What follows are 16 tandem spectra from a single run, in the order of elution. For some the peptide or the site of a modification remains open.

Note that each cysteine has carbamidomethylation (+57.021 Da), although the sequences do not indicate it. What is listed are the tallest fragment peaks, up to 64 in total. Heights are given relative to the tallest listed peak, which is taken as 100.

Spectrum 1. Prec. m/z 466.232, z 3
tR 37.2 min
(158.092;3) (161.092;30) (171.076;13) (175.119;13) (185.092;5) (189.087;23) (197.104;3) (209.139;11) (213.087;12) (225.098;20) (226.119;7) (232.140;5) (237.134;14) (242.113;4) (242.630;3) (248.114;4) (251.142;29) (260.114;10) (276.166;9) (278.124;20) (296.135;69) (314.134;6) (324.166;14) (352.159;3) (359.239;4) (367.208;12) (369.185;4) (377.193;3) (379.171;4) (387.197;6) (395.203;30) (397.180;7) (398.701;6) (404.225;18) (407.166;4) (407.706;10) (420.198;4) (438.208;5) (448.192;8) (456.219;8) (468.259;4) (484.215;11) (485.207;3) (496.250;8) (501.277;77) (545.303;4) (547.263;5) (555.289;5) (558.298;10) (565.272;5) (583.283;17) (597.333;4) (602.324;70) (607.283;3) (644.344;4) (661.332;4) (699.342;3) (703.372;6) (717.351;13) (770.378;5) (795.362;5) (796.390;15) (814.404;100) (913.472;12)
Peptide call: STASHVPDTPQTR (0.98)
Assigned peaks:
814.404	y7
501.277	y4
602.324	y5
296.135	ASH internal
161.092	a2
395.203	ASHV internal
251.142	y4++
189.087	b2
225.098	SH internal
278.124	ASH-H2O internal
404.225	y3
583.283	b6
796.390	y7-H2O
324.166	SHV internal
237.134	HV internal
717.351	y6
175.119	y1
171.076	b2-H2O
213.087	PD internal
913.472	y8
209.139	HV-CO internal
484.215	b5
407.706	y7++
276.166	y2
456.219	a5
226.119	PQ internal
397.180	TASH internal
398.701	y7-H2O++
314.134	PDT internal
387.197	y3-NH3
555.289	a6
185.092	PD-CO internal
795.362	b8
565.272	b6-H2O
242.113	b3-H2O
197.104	SH-CO internal
242.630	y4-NH3++
158.092	y1-NH3
699.342	y6-H2O

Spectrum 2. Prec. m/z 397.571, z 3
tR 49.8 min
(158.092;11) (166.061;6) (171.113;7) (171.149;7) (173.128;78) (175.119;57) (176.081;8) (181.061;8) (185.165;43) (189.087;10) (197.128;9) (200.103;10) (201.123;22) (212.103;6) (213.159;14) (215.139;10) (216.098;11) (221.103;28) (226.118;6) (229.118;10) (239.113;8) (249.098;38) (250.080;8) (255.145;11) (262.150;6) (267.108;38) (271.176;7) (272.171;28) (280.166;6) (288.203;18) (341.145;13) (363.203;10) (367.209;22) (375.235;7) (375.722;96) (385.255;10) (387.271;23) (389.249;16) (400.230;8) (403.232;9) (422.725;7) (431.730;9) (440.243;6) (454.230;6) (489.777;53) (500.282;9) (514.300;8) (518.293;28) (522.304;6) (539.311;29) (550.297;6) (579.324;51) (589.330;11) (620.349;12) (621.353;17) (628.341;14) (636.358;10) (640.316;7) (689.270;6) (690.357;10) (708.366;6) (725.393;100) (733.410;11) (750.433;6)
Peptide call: IVVEPPRPQR (0.98)
Assigned peaks:
375.722	y6++
175.119	y1
489.777	y8++
185.165	a2
539.311	y9++
367.209	y6-NH3++
213.159	b2
733.410	y6-NH3
158.092	y1-NH3
636.358	y5-NH3
500.282	b9-NH3++
431.730	y7-NH3++
400.230	y3
750.433	y6
440.243	y7++

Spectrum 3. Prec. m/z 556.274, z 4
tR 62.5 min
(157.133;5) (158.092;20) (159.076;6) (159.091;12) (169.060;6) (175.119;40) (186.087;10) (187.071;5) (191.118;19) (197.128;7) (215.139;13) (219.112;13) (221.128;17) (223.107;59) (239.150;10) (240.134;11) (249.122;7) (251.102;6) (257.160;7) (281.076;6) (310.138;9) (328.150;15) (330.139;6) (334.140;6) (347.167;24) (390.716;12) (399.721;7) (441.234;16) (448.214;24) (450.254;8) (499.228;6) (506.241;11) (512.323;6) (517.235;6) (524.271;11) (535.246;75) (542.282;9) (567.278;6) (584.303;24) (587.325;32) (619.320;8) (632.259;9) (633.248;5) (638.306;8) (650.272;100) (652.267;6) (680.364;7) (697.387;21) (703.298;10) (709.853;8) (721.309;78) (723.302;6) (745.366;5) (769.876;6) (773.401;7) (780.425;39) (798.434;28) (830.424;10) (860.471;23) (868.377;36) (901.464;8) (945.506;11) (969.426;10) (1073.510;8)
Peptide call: NAEINAAHEAKGDAGWGNQIR (0.90)
Assigned peaks:
175.119	y1
587.325	y5
158.092	a2
159.091	imm(W)
186.087	b2
830.424	y7
901.464	y8
1073.510	y10
773.401	y6
769.876	y14++
169.060	b2-NH3

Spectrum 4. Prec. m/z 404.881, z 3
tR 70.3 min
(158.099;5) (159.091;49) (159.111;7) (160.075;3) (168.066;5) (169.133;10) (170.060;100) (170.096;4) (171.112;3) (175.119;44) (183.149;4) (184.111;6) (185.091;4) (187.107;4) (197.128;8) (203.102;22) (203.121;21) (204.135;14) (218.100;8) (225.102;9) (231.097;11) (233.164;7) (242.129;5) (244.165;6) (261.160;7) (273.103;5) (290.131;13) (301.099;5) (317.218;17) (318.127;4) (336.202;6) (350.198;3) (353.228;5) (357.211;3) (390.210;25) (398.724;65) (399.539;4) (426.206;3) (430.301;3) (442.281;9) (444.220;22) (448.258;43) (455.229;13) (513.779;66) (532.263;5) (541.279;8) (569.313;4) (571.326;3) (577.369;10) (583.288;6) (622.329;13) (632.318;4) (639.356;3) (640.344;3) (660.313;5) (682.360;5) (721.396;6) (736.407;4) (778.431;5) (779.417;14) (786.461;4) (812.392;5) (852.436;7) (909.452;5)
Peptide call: WMVPVRPGDR (0.99)
Assigned peaks:
513.779	y9++
398.724	y7++
159.091	imm(W)
175.119	y1
448.258	y8++
390.210	y7-NH3++
444.220	y4
779.417	y7-NH3
290.131	a2
622.329	PVRPGD internal
169.133	VP-CO internal
197.128	VP internal
583.288	y5-NH3
682.360	y6-NH3
778.431	y7-H2O
353.228	PVR internal
318.127	b2
350.198	y6++
426.206	y4-H2O

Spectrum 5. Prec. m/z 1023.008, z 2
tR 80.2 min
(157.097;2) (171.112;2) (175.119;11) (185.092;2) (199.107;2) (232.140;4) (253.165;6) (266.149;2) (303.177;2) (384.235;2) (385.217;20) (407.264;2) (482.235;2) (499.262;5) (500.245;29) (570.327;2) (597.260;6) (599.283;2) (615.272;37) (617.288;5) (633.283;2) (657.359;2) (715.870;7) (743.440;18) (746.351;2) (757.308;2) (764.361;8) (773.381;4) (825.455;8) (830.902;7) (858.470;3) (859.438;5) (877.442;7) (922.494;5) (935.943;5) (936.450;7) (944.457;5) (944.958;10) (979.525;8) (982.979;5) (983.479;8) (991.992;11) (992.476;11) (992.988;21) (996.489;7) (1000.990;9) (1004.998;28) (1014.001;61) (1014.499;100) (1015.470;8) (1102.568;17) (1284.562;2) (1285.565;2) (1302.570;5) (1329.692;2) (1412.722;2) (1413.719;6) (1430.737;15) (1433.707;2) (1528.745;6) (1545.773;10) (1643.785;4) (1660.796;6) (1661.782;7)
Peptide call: LRDDDTPMSRDELAAALR (0.90)
Assigned peaks:
1014.499	parent-NH3++
1014.001	parent-H2O++
615.272	b5
500.245	b4
385.217	b3
743.440	y7
1430.737	y13
175.119	y1
1545.773	y14
936.450	b17++ 13C
830.902	y15++
715.870	y13++
1413.719	y13-NH3
597.260	b5-H2O
253.165	b2-NH3
1660.796	y15
1528.745	y14-NH3
935.943	b17++
1302.570	b11
773.381	y14++
1643.785	y15-NH3
858.470	y8
1329.692	y12
1285.565	b11-NH3
199.107	TP internal
1412.722	y13-H2O
482.235	b4-H2O
171.112	TP-CO internal
1284.562	b11-H2O

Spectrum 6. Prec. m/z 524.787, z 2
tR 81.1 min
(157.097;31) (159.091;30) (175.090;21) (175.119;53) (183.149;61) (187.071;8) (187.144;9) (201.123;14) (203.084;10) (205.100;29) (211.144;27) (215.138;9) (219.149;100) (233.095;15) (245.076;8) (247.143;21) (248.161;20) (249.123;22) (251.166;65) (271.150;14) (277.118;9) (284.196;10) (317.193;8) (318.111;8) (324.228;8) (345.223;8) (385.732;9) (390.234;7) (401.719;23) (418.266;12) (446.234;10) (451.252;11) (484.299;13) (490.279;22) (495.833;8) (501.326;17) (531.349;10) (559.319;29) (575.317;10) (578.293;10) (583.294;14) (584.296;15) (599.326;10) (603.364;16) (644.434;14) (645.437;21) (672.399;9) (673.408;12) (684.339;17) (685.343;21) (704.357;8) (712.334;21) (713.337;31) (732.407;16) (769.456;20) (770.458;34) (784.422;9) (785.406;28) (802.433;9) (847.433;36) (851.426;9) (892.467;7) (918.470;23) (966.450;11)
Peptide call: FVWDGLRR (0.90)
Assigned peaks:
219.149	a2
251.166	y4++
175.119	y1
159.091	imm(W)
785.406	y6-NH3
401.719	y6++
247.143	b2
501.326	y4
484.299	y4-NH3
451.252	y7++
599.326	y5-NH3
802.433	y6
784.422	y6-H2O
Likely co-fragmented peptide: MADEIALMR, charge 2, m/z 525.26; its peaks: b2 203.084, b3 318.111, y4 490.279, y5 603.364, y6 732.407, y7 847.433, y8 918.470

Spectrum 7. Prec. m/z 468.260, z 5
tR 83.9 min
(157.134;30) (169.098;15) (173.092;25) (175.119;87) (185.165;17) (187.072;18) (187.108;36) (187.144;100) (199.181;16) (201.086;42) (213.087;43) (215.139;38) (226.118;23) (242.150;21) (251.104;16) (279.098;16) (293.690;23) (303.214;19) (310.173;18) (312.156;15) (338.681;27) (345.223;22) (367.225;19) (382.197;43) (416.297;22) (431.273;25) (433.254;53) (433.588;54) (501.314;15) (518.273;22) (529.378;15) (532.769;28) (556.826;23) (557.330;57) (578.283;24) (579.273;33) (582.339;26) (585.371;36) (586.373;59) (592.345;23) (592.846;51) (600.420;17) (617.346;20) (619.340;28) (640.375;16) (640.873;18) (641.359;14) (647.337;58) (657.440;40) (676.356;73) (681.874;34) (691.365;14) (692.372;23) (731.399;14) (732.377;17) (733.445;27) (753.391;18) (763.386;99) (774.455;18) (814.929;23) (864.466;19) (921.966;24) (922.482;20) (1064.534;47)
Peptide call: VGLKPDVADRLPAELSGGMQKR (0.99)
Assigned peaks:
763.386	y7
175.119	y1
676.356	y6
647.337	y18+++
382.197	y7++
619.340	y5
338.681	y6++
431.273	y3
814.929	y15++
592.345	b6-H2O
303.214	y2
864.466	y16++
310.173	y5++
312.156	PDV internal
731.399	b14++

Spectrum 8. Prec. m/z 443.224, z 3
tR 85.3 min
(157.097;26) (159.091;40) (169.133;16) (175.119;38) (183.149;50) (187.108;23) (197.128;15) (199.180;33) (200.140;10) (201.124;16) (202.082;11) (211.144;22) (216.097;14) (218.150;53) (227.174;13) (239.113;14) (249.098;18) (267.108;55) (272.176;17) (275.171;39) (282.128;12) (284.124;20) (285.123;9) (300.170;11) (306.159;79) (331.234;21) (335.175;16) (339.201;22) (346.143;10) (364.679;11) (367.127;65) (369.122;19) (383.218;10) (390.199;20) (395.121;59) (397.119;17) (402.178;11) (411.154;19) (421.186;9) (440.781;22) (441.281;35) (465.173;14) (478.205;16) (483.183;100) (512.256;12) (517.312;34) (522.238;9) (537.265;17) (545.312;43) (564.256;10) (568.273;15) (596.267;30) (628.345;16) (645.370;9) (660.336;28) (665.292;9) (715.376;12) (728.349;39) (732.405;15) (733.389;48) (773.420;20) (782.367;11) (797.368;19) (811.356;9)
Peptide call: HETDLSQWLAK (0.99)
Assigned peaks:
483.183	b4
267.108	b2
218.150	y2
159.091	imm(W)
517.312	y4
596.267	b5
331.234	y3
249.098	b2-H2O
628.345	y5-NH3
201.124	y2-NH3
732.405	y6
568.273	a5
465.173	b4-H2O
239.113	a2
715.376	y6-NH3
402.178	SQW internal
200.140	y2-H2O
811.356	b7
665.292	b6-H2O
645.370	y5

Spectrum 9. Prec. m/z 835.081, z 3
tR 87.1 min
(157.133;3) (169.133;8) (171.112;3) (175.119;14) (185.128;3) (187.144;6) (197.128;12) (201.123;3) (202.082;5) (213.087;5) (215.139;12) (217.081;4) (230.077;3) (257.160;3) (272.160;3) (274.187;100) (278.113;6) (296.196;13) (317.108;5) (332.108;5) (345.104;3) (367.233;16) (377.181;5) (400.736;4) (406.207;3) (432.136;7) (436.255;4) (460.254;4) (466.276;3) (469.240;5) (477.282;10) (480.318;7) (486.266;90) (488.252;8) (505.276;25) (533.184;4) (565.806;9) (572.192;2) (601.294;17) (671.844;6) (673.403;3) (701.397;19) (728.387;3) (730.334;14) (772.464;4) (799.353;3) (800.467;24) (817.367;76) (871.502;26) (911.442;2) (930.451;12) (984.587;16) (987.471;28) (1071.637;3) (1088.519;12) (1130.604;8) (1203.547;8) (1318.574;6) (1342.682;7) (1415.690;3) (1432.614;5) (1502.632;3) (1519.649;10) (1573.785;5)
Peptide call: KYNVPVVAISNDDTGISEDPDVR (0.99)
Assigned peaks:
274.187	y2
486.266	y4
817.367	y7
987.471	y9
871.502	b8
505.276	b4
800.467	b7
701.397	b6
601.294	y5
367.233	PVVA internal
984.587	b9
730.334	y6
175.119	y1
296.196	VPV internal
1088.519	y10
197.128	VP internal
930.451	y8
477.282	a4
1519.649	y14
1203.547	y11
488.252	b4-NH3
169.133	VP-CO internal
432.136	SNDD internal
480.318	PVVAI internal
1318.574	y12
278.113	YN internal
317.108	SND internal
213.087	DP internal
1432.614	y13
377.181	YNV internal
202.082	SN internal
1573.785	b15
469.240	y4-NH3
332.108	DDT internal
436.255	b8++
400.736	b7++
217.081	DT internal
230.077	ND internal
272.160	AIS internal
171.112	VA internal
1502.632	y14-NH3
157.133	AI-CO internal
799.353	y7-H2O
257.160	y2-NH3
185.128	AI internal
201.123	IS internal
673.403	a6
345.104	NDD internal
406.207	b3

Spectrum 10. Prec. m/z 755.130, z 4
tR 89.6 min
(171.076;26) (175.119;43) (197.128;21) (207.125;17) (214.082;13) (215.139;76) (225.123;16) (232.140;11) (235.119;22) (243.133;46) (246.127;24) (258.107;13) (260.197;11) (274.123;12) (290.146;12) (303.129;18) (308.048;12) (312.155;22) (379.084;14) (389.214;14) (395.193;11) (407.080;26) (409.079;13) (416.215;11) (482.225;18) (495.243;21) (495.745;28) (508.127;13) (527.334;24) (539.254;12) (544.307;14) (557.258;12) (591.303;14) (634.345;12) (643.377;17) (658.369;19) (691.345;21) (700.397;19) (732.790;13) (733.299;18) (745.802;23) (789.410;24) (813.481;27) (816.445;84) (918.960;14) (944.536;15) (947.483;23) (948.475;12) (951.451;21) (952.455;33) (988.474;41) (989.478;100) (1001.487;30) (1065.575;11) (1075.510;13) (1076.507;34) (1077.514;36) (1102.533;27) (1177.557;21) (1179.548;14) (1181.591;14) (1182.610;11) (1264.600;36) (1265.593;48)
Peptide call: KSSGALVGLYQDGKTEMAPHMPTSEAALK (0.90)
Assigned peaks:
816.445	y8
813.481	b9
947.483	y9
700.397	b8
643.377	b7
544.307	b6
1179.548	y22-NH3++
918.960	b18++
591.303	y11++
1181.591	y11
260.197	y2

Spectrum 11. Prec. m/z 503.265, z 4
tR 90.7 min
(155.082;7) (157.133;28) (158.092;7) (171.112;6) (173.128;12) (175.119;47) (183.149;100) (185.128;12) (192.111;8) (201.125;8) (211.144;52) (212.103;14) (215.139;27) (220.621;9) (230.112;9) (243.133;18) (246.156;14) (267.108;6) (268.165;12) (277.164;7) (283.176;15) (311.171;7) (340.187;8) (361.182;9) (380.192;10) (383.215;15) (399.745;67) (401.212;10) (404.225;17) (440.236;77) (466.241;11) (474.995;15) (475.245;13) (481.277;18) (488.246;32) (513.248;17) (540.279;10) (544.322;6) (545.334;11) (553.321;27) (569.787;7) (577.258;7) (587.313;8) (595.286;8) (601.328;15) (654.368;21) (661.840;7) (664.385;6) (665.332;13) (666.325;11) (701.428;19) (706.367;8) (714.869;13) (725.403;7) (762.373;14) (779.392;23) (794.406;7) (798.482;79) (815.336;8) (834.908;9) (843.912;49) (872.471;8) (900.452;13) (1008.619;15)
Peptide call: LPIEEVGREDFATLGHAR (0.99)
Assigned peaks:
183.149	a2
440.236	y4
211.144	b2
843.912	y15++
175.119	y1
215.139	TL internal
553.321	y5
779.392	y14++
654.368	y6
243.133	IE internal
474.995	y17++++
383.215	y3
246.156	y2
714.869	y13++
475.245	y17++++ 13C
900.452	y16++
665.332	y12++
220.621	y4++
834.908	y15-H2O++
192.111	y3++
340.187	PIE internal
872.471	y8
725.403	y7
569.787	b10++
158.092	y1-NH3
277.164	y5++
171.112	LG internal
Likely co-fragmented peptide: EHLPIDVVISPER, charge 3, m/z 501.94; its peaks: b2 267.108, b3 380.192, y3 401.212, y4 488.246, y5 601.328

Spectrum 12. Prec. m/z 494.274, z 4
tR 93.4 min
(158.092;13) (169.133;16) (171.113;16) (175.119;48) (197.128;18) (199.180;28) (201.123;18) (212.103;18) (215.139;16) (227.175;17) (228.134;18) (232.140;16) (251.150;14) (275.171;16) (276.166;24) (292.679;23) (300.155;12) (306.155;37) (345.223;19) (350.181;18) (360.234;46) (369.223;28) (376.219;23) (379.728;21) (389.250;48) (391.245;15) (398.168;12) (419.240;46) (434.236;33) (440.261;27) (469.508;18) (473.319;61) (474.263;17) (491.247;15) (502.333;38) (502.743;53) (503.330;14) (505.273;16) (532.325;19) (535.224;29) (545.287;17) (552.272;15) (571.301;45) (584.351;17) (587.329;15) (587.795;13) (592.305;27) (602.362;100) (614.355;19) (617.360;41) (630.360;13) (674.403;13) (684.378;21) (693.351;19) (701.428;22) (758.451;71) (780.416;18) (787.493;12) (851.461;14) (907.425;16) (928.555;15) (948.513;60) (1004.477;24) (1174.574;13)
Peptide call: VPNADHLGLEGLGVELGRK (0.99)
Assigned peaks:
602.362	y5
758.451	y7
473.319	y4
360.234	y3
535.224	PNADH internal
292.679	y5-H2O++
701.428	y6
379.728	y7++
614.355	y12++
228.134	GLG internal
197.128	b2
469.508	y18++++
584.351	y5-H2O
169.133	a2
928.555	y9
552.272	b11++
300.155	GLE internal
398.168	PNAD internal
Likely co-fragmented peptide: IPAHLPAYDILTR, charge 3, m/z 493.95; its peaks: y1 175.119, y2 276.166, y3 389.250, b4 419.240, y4 502.333, b5 532.325, y5 617.360, y7 851.461, y8 948.513

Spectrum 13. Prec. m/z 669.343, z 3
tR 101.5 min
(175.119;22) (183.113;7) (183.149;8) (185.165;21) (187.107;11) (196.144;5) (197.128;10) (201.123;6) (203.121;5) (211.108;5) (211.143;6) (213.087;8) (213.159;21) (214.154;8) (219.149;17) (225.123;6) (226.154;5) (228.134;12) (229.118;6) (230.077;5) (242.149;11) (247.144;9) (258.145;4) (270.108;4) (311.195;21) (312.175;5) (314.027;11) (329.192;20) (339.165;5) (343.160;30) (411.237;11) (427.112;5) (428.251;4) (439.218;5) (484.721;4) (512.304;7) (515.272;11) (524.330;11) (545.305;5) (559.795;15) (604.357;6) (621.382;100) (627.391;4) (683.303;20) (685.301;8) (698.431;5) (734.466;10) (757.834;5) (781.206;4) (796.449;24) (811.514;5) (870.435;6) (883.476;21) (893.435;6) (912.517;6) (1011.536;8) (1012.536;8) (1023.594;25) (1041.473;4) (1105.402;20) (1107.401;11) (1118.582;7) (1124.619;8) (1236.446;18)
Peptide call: QIDVFLGDPKNDQFLEK (0.60); else none of these (0.40)
Assigned peaks:
559.795	y9++
242.149	b2
214.154	a2
1118.582	y9
870.435	b8-H2O
893.435	y7
225.123	b2-NH3
339.165	b3-H2O
439.218	b4-NH3
258.145	y2-H2O
Likely co-fragmented peptide: FVAGPDGQLVPDIAGKLPGR, charge 3, m/z 669.70; its peaks: y1 175.119, b2 247.144, y3 329.192, y6 627.391, y7 698.431, y8 811.514, y10 1023.594

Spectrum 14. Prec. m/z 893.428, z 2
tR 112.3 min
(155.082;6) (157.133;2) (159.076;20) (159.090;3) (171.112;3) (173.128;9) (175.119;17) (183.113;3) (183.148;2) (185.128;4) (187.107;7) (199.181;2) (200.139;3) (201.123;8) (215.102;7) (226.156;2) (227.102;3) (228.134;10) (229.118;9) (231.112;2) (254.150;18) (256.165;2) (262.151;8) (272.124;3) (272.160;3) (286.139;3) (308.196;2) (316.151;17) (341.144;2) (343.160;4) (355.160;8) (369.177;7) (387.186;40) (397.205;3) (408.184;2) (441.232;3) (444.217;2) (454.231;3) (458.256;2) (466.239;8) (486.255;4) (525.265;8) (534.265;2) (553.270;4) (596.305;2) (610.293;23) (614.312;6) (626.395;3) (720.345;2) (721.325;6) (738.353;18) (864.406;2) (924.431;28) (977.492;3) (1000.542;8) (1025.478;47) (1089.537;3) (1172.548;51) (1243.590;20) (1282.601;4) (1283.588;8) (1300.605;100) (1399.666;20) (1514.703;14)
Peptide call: ASLDVGAFTWQGSGFSR (0.99)
Assigned peaks:
1300.605	y12
1172.548	y10
1025.478	y9
387.186	b4
924.431	y8
610.293	y6
1243.590	y11
159.076	b2
1399.666	y13
738.353	y7
254.150	b3-H2O
175.119	y1
316.151	SLD internal
1514.703	y14
228.134	VGA internal
229.118	LD internal
173.128	SL-CO internal
525.265	b6-H2O
262.151	y2
466.239	y4
1283.588	y12-NH3
201.123	SL internal
187.107	DV-CO internal
215.102	DV internal
369.177	b4-H2O
721.325	y7-NH3
614.312	b7
1282.601	y12-H2O
343.160	DVGA internal
553.270	y5
486.255	b5
272.124	DVG internal
159.090	imm(W)
183.113	SL-H2O internal
272.160	b3
596.305	b7-H2O
720.345	y7-H2O

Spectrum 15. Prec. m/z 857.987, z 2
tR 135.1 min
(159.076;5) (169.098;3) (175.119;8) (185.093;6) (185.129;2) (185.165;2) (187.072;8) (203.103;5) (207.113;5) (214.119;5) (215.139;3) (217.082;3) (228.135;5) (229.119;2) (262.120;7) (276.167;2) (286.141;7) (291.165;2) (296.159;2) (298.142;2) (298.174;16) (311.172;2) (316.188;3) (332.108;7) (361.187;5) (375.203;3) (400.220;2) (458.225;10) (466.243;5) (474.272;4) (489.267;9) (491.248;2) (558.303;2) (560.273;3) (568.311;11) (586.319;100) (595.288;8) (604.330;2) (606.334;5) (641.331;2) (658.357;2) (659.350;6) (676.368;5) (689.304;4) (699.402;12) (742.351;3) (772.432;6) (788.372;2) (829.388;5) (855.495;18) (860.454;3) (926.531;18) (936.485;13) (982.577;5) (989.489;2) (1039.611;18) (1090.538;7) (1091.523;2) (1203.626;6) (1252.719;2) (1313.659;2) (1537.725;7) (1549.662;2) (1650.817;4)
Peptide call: TTLFNVIAGVLPPTSGK (0.99)
Assigned peaks:
586.319	y6
1039.611	y11
855.495	y9
926.531	y10
298.174	b3-H2O
699.402	y7
568.311	y6-H2O
489.267	y5
286.141	PTS internal
262.120	FN internal
185.093	b2-H2O
772.432	b7-NH3
659.350	b6-NH3
361.187	FNV internal
228.135	AGV internal
203.103	b2
214.119	NV internal
676.368	b6
474.272	LFNV internal
375.203	LFN internal
560.273	b5-NH3
215.139	TL internal
316.188	b3
291.165	y3
296.159	PPT internal
658.357	b6-H2O
1252.719	y13
185.129	IA internal

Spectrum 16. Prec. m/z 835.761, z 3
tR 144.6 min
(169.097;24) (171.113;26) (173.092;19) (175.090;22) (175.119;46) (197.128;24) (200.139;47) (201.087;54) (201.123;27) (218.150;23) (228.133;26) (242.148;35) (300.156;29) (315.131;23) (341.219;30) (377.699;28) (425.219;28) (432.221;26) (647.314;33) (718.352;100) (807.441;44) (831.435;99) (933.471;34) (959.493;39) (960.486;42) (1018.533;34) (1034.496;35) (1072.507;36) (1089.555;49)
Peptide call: GPGYVQQIFVESLQQLASQAEGR (0.90)
Assigned peaks:
718.352	y7
831.435	y8
175.119	y1
959.493	y9
647.314	y6
432.221	y4

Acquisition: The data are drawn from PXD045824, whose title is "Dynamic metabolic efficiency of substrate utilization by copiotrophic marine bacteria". Organisms in this study: Alteromonas macleodii and Ruegeria pomeroyi DSS-3. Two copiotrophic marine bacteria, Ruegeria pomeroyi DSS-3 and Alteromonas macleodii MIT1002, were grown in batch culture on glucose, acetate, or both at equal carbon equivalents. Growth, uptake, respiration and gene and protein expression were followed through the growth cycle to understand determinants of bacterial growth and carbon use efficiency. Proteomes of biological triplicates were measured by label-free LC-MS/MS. Experimental condition: strain: DSS-3; material: cells; medium: acetate. Proteolysis: trypsin. Data were collected on Orbitrap Fusion.